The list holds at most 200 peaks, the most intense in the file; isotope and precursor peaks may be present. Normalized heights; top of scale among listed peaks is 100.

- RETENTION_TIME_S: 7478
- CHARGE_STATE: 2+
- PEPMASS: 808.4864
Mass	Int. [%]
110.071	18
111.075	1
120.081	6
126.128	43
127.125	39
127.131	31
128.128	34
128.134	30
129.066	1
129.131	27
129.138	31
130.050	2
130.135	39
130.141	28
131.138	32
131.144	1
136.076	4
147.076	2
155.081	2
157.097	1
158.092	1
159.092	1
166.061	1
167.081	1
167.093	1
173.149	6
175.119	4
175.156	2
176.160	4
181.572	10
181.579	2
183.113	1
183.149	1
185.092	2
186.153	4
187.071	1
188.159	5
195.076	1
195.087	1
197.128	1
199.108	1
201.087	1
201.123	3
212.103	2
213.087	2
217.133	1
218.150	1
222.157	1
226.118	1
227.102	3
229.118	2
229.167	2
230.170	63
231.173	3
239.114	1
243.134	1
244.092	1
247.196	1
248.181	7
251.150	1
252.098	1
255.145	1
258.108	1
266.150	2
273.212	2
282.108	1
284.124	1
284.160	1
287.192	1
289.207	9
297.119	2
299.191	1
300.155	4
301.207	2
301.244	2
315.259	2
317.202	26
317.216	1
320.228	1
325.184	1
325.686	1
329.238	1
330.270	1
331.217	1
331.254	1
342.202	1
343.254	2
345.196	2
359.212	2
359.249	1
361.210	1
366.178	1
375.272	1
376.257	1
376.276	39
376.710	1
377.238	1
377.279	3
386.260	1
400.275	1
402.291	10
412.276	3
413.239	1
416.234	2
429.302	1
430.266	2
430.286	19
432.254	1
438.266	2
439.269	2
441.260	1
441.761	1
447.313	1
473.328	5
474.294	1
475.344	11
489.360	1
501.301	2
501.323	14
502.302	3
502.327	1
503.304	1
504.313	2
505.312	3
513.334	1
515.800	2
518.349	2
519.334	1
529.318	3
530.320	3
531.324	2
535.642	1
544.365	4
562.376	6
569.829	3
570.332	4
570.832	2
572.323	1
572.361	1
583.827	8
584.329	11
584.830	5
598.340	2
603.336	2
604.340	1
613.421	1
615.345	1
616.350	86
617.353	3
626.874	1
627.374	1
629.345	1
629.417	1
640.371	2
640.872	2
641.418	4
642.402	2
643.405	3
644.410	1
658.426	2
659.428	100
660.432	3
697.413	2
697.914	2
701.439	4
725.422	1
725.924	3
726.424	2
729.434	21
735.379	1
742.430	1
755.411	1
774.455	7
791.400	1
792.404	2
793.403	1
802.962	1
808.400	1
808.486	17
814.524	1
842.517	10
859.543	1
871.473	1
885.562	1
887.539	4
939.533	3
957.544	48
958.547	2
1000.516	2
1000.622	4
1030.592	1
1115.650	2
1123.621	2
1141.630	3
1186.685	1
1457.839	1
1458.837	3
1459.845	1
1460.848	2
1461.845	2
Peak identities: 376.276 y1 +K[TMT6plex], 475.344 y2 +V, 562.376 y3 +S, 659.428 y4 +P, 774.455 y5 +D, 887.539 y6 +L, 1000.622 y7 +I, 1115.650 y8 +D, 1186.685 y9 +A, 317.202 b1 +[TMT6plex]-S, 430.286 b2 +L, 501.323 b3 +A, 616.350 b4 +D, 729.434 b5 +I, 842.517 b6 +L, 957.544 b7 +D, 1141.630 b9 +PS, 359.249 y1-NH3, 544.365 y3-H2O, 641.418 y4-H2O, 642.402 y4-NH3, 412.276 b2-H2O, 598.340 b4-H2O, 939.533 b7-H2O, 1123.621 b9-H2O, 289.207 a1, 402.291 a2, 473.328 a3, 701.439 a5, 814.524 a6, 808.486 precursor(2+), 157.097 int PS-CO, 167.081 int PS-H2O, 185.092 int PS, 187.071 int AD, 201.123 int DI-CO, 213.087 int DP, 229.118 int DI, 266.150 int PSV-H2O, 284.160 int PSV, 300.155 int LAD, 342.202 int DIL, 413.239 int LADI, 230.170 tag ion, 126.128 reporter, 127.125 reporter, 127.131 reporter, 128.128 reporter, 128.134 reporter, 129.131 reporter, 129.138 reporter, 130.135 reporter, 130.141 reporter, 131.138 reporter, 131.144 reporter, 231.173 tag ion M+1, 377.279 y1 M+1, 502.327 b3 M+1, 617.353 b4 M+1, 660.432 y4 M+1, 958.547 b7 M+1
Candidate: [TMT6plex]-SLADILDPSVK[TMT6plex] [0.99]
Elemental formula: C67[13C]8H128N14[15N]2O22; Theoretical neutral mass: 1614.9598 Da; Mass error: -1.0 ppm; Intensity explained: 77%; Bond coverage: 10 of 10; From protein: Protein Shroom2 (Shroom2, A2ALU4); Taxon: Mus musculus; Neutral mass: 1614.958 Da; Order taken from the database: none

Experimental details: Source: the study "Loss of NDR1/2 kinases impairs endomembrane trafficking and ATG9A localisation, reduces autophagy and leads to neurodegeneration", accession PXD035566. The specimen is from Mus musculus. Conditions of this sample: strain: C57BL/6J background; material: hippocampus; time: postnatal day 20; extract: total proteome (phospho-enrichment flow-through), high-pH reversed-phase fraction; tmt mix: 5 control and 5 Ndr1/2 double knockout hippocampi; fraction: high-pH fraction 4. The digestion used trypsin. MS/MS on Orbitrap Eclipse, fragmentation by HCD.